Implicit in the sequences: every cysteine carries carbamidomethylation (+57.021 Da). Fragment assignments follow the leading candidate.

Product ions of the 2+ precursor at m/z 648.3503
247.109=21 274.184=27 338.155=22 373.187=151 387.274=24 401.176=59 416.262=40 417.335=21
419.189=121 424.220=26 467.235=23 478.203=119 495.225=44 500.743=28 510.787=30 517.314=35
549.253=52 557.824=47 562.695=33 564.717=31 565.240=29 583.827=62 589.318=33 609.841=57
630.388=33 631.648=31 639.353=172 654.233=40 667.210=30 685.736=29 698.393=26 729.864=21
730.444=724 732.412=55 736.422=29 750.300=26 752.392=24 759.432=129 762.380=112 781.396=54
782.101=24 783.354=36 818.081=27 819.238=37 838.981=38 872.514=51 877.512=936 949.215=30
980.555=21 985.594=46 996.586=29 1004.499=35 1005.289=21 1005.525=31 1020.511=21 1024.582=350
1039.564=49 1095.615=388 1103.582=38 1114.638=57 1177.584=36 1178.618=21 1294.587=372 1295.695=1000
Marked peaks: 1295.695: precursor+, 877.512: y6+, 730.444: y5+, 1095.615: y8+, 1024.582: y7+, 639.353: precursor-H2O++, 419.189: b4+, 762.380: b6-H2O+, 583.827: y9++, 401.176: b4-H2O+, 1103.582: b9-H2O+, 1004.499: b8-H2O+, 274.184: y2+, 387.274: y3+
Interpretation: EAAFFK(+86.04)ELVR
How sure: fairly confident
Alternatives: n/a
PTMs: hydroxyisobutyrylation on K6; Molecular formula: C61H94N14O17; Calculated mass: 1294.6921 Da; Mass error: -4.7 ppm; Intensity explained: 64%; Bond coverage: 7 of 9; Protein match: Armadillo-like helical domain-containing protein 3 (Armh3, Q6PD19); Protein positions: 652-661; Organism: Mus musculus; Neutral mass: 1294.686 Da; Order not shown by the fragments: K6-E7, V9-R10

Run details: Organism of origin: Mus musculus. Sample details: material: kidney. Protease for the digest: trypsin. Data were collected on timsTOF Pro. Peaks come from MaxQuant's processed lists, in which most multiply charged fragments are given as 1+.